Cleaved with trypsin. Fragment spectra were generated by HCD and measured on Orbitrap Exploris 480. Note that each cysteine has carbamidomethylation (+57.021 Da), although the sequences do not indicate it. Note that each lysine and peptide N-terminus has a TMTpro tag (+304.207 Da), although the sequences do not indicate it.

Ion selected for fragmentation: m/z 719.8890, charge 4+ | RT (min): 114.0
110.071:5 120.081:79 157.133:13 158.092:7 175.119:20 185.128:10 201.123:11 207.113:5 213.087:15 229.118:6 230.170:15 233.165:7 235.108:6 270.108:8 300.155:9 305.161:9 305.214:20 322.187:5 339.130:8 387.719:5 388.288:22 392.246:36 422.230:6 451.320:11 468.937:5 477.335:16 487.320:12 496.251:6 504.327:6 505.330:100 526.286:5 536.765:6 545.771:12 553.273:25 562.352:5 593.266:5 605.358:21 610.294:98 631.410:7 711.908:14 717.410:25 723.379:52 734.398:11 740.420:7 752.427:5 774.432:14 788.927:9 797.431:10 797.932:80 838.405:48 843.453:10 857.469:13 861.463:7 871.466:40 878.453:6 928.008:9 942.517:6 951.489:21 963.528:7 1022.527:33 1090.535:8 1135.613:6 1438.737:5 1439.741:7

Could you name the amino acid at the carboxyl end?
R, that is, arginine.

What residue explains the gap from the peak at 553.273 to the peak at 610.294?
The gap equals 57.021 and corresponds to glycine (G), which has a residue mass of 57.021.

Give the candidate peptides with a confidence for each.
SIPDGSEKGDFIALDLGGSSFR
Chance of being right: 0.99

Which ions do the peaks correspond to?
175.119 is y1, 322.187 is y2, 496.251 is y4, 553.273 is y5, 610.294 is y6, 723.379 is y7, 838.405 is y8, 951.489 is y9, 1022.527 is y10, 1135.613 is y11, 392.246 is b1, 505.330 is b2, 717.410 is b4, 774.432 is b5, 861.463 is b6, 711.908 is b8^2, 740.420 is b9^2, 797.932 is b10^2, 871.466 is b11^2, 928.008 is b12^2, 963.528 is b13^2, 158.092 is y1-NH3, 305.161 is y2-NH3, 593.266 is y6-NH3, 487.320 is b2-H2O, 843.453 is b6-H2O, 788.927 is b10-H2O^2, 477.335 is a2, 157.133 is internal IA-CO, 185.128 is internal IA, 201.123 is internal LD-CO, 207.113 is internal SF-CO, 213.087 is internal PD, 229.118 is internal LD, 235.108 is internal SF, 270.108 is internal PDG, 300.155 is internal ALD, 562.352 is internal EK, 605.358 is internal KGD, 734.398 is internal EKGD, 752.427 is internal KGDF, 120.081 is immonium F, 305.214 is whole tag